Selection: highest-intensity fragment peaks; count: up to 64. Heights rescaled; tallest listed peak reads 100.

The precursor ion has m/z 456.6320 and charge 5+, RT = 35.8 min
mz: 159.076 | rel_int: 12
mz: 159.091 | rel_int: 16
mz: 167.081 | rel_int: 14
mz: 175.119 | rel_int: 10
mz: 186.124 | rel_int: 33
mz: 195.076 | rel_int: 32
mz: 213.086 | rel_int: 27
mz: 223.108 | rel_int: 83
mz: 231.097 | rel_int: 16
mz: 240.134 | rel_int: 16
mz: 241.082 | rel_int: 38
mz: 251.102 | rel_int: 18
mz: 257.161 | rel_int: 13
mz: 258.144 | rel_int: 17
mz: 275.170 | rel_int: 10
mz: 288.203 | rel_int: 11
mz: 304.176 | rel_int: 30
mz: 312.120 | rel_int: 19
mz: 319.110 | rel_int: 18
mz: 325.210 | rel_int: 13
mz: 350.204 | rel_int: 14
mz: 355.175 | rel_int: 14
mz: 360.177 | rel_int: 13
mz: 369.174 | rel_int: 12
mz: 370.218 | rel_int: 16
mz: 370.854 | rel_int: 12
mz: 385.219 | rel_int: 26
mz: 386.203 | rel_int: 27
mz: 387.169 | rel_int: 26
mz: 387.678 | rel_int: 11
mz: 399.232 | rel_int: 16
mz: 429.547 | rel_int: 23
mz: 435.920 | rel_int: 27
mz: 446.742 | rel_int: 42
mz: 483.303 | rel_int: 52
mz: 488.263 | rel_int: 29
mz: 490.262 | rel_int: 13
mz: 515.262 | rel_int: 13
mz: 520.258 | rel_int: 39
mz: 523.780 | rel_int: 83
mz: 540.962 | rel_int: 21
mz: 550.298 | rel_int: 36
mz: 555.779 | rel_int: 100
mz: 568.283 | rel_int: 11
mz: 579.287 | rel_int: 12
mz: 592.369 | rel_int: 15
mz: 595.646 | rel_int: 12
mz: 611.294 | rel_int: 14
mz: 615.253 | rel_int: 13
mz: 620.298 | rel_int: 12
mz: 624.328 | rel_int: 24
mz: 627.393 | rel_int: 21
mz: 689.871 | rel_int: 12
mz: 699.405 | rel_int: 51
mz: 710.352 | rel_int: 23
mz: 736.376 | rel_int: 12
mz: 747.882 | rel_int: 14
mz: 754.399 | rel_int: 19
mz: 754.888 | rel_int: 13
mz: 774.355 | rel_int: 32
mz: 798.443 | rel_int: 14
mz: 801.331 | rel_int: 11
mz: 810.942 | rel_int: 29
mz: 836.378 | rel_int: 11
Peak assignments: 490.262 [y8++], 689.871 [y11++], 754.399 [y12++], 810.942 [y13++], 540.962 [y13+++], 624.328 [y15+++], 159.076 [b2], 258.144 [y2-H2O]
Match: SASYSYLEDRKPYSSRLEK
Certainty: 0.90
Modifications: none
Theoretical neutral mass: 2278.1230 Da
Precursor error: +0.3 ppm
Bonds covered: 6 of 18
Protein: Protein phosphatase 1 regulatory subunit 12A (Ppp1r12a, Q9DBR7)
Protein's organism: Mus musculus
Measured neutral mass: 2278.124 Da
Likely also present: RVNILSDM[Oxidation]HLR/3 at m/z 457.25, with 175.119 [y1], 288.203 [y2], 370.218 [b3], 483.303 [b4], 774.355 [y6], 798.443 [b7]

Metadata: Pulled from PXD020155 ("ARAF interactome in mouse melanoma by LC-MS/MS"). Sample source (organism): Mus musculus. Recorded for this sample: strain: NRAS-mutated mouse melanoma cells; material: cultured melanoma cells; medium: HAM F-12 with 10% fetal bovine serum; extract: anti-ARAF immunoprecipitation, on-bead tryptic digest. Digested with trypsin. Peptides were fragmented with HCD and the spectra were recorded on Q Exactive HF-X.